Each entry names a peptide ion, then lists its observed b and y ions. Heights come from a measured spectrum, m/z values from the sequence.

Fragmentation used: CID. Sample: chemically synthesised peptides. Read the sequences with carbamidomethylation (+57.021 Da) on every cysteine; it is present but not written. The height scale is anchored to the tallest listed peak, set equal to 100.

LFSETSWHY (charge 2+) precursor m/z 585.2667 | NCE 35
[182.08:2] (y1+)
[261.16:30] (b2+)
[319.14:4] (y2+)
[347.15:1] (y5++)
[348.19:4] (b3+)
[455.19:2] (y7++)
[477.23:5] (b4+)
[494.73:7] (b8++)
[505.22:7] (y3+)
[528.72:3] (y8++)
[578.28:1] (b5+)
[592.25:11] (y4+)
[665.31:2] (b6+)
[693.30:17] (y5+)
[822.34:9] (y6+)
[851.39:1] (b7+)
[909.37:100] (y7+)
[988.45:4] (b8+)
[1056.44:4] (y8+)

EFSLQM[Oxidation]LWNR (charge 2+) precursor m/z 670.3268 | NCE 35
[277.12:6] (b2+)
[289.16:59] (y2+)
[364.15:4] (b3+)
[432.21:17] (y6++)
[475.24:99] (y3+)
[477.23:5] (b4+)
[488.76:17] (y7++)
[532.27:55] (y8++)
[588.33:60] (y4+)
[605.29:11] (b5+)
[605.81:11] (y9++)
[735.36:100] (y5+)
[752.33:7] (b6+)
[863.42:77] (y6+)
[865.41:20] (b7+)
[976.50:15] (y7+)
[1051.49:19] (b8+)
[1063.54:35] (y8+)
[1165.53:9] (b9+)
[1210.60:1] (y9+)

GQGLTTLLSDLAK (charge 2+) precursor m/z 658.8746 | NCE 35
[186.09:1] (b2+)
[218.15:3] (y2+)
[243.11:9] (b3+)
[331.23:5] (y3+)
[356.19:16] (b4+)
[380.23:1] (y7++)
[430.76:1] (y8++)
[446.26:23] (y4+)
[457.24:8] (b5+)
[481.28:1] (y9++)
[533.29:54] (y5+)
[537.82:1] (y10++)
[558.29:5] (b6+)
[566.33:2] (y11++)
[630.36:3] (y12++)
[646.38:57] (y6+)
[671.37:7] (b7+)
[759.46:27] (y7+)
[784.46:16] (b8+)
[860.51:49] (y8+)
[871.49:12] (b9+)
[961.56:100] (y9+)
[986.52:5] (b10+)
[1074.64:10] (y10+)
[1099.60:4] (b11+)
[1131.66:51] (y11+)
[1170.64:8] (b12+)

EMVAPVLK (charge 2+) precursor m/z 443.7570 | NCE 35
[147.11:2] (y1+)
[228.66:1] (y4++)
[260.20:2] (y2+)
[261.09:3] (b2+)
[264.18:1] (y5++)
[313.72:18] (y6++)
[359.27:1] (y3+)
[360.16:2] (b3+)
[379.24:1] (y7++)
[431.20:1] (b4+)
[456.32:100] (y4+)
[527.36:39] (y5+)
[528.25:7] (b5+)
[626.42:13] (y6+)
[627.32:3] (b6+)
[740.40:1] (b7+)
[757.46:1] (y7+)

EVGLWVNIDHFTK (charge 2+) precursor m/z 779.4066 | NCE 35
[229.12:1] (b2+)
[248.16:3] (y2+)
[286.14:7] (b3+)
[380.70:1] (y6++)
[395.23:11] (y3+)
[399.22:7] (b4+)
[437.72:1] (y7++)
[487.26:2] (y8++)
[532.29:23] (y4+)
[580.30:28] (y9++)
[582.30:1] (b10++)
[585.30:19] (b5+)
[636.84:15] (y10++)
[647.31:33] (y5+)
[665.35:87] (y11++)
[684.37:19] (b6+)
[714.89:11] (y12++)
[760.40:17] (y6+)
[798.41:3] (b7+)
[874.44:93] (y7+)
[911.50:6] (b8+)
[973.51:100] (y8+)
[1026.53:7] (b9+)
[1159.59:99] (y9+)
[1163.58:9] (b10+)
[1272.67:2] (y10+)
[1310.65:9] (b11+)
[1329.69:10] (y11+)
[1411.70:8] (b12+)
[1428.76:1] (y12+)

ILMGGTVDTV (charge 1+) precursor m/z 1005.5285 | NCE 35
[334.16:1] (y3+)
[358.22:1] (b3+)
[415.24:6] (b4+)
[433.23:1] (y4+)
[472.26:2] (b5+)
[534.28:4] (y5+)
[573.31:23] (b6+)
[591.30:6] (y6+)
[648.32:28] (y7+)
[672.37:49] (b7+)
[779.36:78] (y8+)
[787.40:100] (b8+)
[888.45:77] (b9+)
[892.44:5] (y9+)